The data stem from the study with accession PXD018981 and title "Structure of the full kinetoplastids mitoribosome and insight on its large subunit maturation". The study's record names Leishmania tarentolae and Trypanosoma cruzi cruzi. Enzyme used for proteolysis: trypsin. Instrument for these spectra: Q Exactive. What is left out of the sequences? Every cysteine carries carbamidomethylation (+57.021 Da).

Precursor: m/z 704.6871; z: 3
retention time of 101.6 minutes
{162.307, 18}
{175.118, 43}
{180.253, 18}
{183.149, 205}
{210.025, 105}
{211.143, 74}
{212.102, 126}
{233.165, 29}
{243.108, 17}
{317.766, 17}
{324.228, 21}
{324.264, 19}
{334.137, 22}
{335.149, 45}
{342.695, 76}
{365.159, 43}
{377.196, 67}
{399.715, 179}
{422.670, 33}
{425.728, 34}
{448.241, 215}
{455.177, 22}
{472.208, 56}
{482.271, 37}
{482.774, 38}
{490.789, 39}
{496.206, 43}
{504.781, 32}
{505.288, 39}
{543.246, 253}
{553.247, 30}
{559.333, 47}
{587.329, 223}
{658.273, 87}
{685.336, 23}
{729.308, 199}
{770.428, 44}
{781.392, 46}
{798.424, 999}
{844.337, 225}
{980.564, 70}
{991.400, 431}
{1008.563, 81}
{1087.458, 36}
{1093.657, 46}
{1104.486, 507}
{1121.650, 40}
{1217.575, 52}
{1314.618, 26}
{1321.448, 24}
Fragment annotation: 175.118 [y1], 335.149 [y2], 472.208 [y3], 543.246 [y4], 658.273 [y5], 729.308 [y6], 365.159 [y6++], 844.337 [y7], 422.670 [y7++], 991.400 [y8], 496.206 [y8++], 1104.486 [y9], 1217.575 [y10], 1314.618 [y11], 377.196 [b3], 587.329 [b5], 342.695 [b6++], 798.424 [b7], 399.715 [b7++], 448.241 [b8++], 1008.563 [b9], 504.781 [b9++], 1121.650 [b10], 455.177 [y3-NH3], 1087.458 [y9-NH3], 781.392 [b7-NH3], 559.333 [a5], 770.428 [a7], 980.564 [a9], 183.149 [int. PI-CO], 211.143 [int. PI], 212.102 [int. PN], 324.228 [int. PIL], 334.137 [int. FDA], 505.288 [b9++ iso1]
Possible peptides:
  GYRPIPNPILFDADAHCR - 99%
Modifications: only the fixed ones
Formula: C94H142N28O26S
Calculated mass: 2111.0371 Da
Error: +1.1 ppm
Explained intensity: 91%
Bonds covered: 14 of 17
Stretches of unproven order: G1-R3, P4-I5